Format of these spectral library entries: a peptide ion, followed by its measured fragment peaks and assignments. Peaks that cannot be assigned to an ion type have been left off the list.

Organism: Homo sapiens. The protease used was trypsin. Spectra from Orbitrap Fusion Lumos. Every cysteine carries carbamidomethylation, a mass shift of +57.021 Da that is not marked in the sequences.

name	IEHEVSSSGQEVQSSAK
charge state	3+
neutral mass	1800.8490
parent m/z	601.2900
110.072;189 "imm H"
129.103;999 "y1-H2O"
147.113;263 "y1"
186.088;176 "internal-GQ"
267.111;133 "internal-EH"
305.183;150 "y3"
392.216;508 "y4"
503.247;276 "y5-NH3"
509.238;292 "b4"
520.274;525 "y5"
608.304;367 "b5"
619.343;812 "y6"
677.330;130 "b6-H2O"
695.342;228 "b6"
748.385;984 "y7"
764.355;205 "b7-H2O"
851.392;148 "b8-H2O"
869.408;159 "b8"
916.437;144 "y9-NH3"
1054.487;153 "b10"
How sure: high, 99%

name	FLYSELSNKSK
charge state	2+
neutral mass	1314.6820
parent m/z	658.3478
120.081;419 "imm F"
129.103;160 "y1-H2O"
136.076;314 "imm Y"
147.114;52 "y1"
223.108;46 "internal-YS-CO"
233.165;934 "a2"
234.148;70 "y2"
251.104;57 "internal-YS"
261.160;578 "b2"
424.226;55 "b3"
476.285;68 "y4"
519.268;48 "y9-H2O++"
519.763;54 "y9-NH3++"
528.274;386 "y9++"
563.317;186 "y5"
584.817;86 "y10++"
649.843;67 "p-NH3++"
676.401;216 "y6"
805.444;186 "y7"
892.475;605 "y8"
1037.527;93 "y9-H2O"
1055.538;999 "y9"
1168.622;68 "y10"
How sure: high, 99%